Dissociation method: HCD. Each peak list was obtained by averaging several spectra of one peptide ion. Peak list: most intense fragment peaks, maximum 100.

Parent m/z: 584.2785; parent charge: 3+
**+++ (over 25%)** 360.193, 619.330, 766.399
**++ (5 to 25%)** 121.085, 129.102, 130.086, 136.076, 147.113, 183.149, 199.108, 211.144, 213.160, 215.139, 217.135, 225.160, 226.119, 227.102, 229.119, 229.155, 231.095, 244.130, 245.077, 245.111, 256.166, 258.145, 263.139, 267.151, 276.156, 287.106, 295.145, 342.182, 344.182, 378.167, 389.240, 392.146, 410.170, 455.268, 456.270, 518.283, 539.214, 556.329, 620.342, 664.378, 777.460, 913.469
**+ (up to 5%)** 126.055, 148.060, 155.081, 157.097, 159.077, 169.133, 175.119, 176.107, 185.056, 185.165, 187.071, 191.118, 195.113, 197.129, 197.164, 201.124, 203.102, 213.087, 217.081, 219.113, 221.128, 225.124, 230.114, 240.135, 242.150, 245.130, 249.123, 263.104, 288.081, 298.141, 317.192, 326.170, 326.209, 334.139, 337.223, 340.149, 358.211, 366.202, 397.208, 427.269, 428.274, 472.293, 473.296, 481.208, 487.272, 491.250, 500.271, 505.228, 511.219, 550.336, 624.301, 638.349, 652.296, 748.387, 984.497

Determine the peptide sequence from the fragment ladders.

For precursor m/z 584.2785 and charge 3+: neutral mass 1749.814 Da.

y ions in order from the C-terminus, measured from water plus a proton (19.018):
y1 147.113: +128.095 = K
y2 276.156: +129.043 = E
y3 389.240: +113.084 = L/I
y4 518.283: +129.043 = E
y5 619.330: +101.047 = T
y6 766.399: +147.069 = F
y7 913.469: +147.070 = F
y8 984.497: +71.028 = A
Step from the final y ion to the whole peptide (MH+): 766.32 = residues not identified by this step

The b series goes from the N-terminus, and its starting value is a proton (1.007):
b2 295.145: +294.138 = perhaps F + F
b3 410.170: +115.025 = D
b4 539.214: +129.044 = E
b5 652.296: +113.082 = L/I

From b 652.296, y 984.497 and the neutral mass: 115.04 = D

Sequence with mass gaps: {294.138}DELDAFFTELEK. L = Leu or Ile.

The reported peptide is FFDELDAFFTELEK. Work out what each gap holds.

Gap 294.138 -> FF (294.137)
Whole peptide: calculated 1749.814 Da, measured 1749.814.

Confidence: 0.99
Marked peaks: y1-H2O at 129.102, y1-NH3 at 130.086, y1 at 147.113, y2-H2O at 258.145, a2 at 267.151, y2 at 276.156, b2 at 295.145, TEL-H2O internal at 326.170, DAF internal at 334.139, TEL internal at 344.182, FTE internal at 378.167, y3 at 389.240, FDE internal at 392.146, b3 at 410.170, DAFF internal at 481.208, FTEL internal at 491.250, y4-H2O at 500.271, FDEL internal at 505.228, a4 at 511.219, y4 at 518.283, b4 at 539.214, y5 at 619.330, y5 iso1 at 620.342, a5 at 624.301, b5 at 652.296, y6-H2O at 748.387, y6 at 766.399, y7 at 913.469, y8 at 984.497